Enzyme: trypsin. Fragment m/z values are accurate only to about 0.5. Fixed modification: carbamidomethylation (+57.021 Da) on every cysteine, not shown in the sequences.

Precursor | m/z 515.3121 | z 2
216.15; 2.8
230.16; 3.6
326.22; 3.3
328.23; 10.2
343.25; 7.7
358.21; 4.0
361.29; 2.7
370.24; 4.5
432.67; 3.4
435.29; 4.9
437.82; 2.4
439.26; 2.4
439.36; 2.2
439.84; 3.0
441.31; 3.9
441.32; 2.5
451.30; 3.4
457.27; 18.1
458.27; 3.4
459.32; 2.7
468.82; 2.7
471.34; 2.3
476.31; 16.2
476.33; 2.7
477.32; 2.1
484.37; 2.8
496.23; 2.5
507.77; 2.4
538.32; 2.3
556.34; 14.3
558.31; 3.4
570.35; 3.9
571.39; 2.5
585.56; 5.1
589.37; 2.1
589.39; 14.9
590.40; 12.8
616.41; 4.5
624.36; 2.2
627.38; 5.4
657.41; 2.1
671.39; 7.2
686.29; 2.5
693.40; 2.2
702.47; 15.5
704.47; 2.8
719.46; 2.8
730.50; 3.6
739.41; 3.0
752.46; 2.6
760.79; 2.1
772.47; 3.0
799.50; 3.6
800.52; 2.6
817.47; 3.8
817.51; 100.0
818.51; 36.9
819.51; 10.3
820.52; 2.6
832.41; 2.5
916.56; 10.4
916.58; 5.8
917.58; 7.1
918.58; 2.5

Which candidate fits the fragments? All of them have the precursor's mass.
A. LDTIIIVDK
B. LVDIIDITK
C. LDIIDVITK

Best fit: B
Ion matches (b and y): 3 for A, 8 for B and 4 for C.

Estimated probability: 99%
Peak labels:
328.23 b(3)
361.29 y(3)
441.31 b(4)
476.31 y(4)
589.39 y(5)
702.47 y(6)
799.50 y(7)-H2O
817.51 y(7)
818.51 y(7)+i
916.56 y(8)